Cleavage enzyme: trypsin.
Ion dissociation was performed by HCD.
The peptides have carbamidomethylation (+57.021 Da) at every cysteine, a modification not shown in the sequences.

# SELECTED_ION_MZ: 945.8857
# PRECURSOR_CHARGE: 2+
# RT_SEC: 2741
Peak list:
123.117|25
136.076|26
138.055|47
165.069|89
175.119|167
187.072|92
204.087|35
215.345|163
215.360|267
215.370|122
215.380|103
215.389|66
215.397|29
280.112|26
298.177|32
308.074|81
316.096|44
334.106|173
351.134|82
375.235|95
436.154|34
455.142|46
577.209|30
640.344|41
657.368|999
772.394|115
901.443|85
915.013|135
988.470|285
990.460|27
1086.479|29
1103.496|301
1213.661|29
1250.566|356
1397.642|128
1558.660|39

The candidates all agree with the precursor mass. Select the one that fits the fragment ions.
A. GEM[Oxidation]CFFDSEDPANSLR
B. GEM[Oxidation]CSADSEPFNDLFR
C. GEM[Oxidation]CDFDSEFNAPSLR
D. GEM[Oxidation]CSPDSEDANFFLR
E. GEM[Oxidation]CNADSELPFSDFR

A
b and y ions with a match: 11 for A, 4 for B, 6 for C, 4 for D and 4 for E.

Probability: 99%
Ion assignments:
* 657.368 = y6
* 1250.566 = y11
* 1103.496 = y10
* 988.470 = y9
* 334.106 = b3
* 175.119 = y1
* 1397.642 = y12
* 772.394 = y7
* 375.235 = y3
* 187.072 = b2
* 901.443 = y8
* 308.074 = int(M[Oxidation]C)
* 455.142 = int(M[Oxidation]CF)
* 316.096 = b3-H2O
* 640.344 = y6-NH3
* 577.209 = b5-CH4SO
* 1086.479 = y10-NH3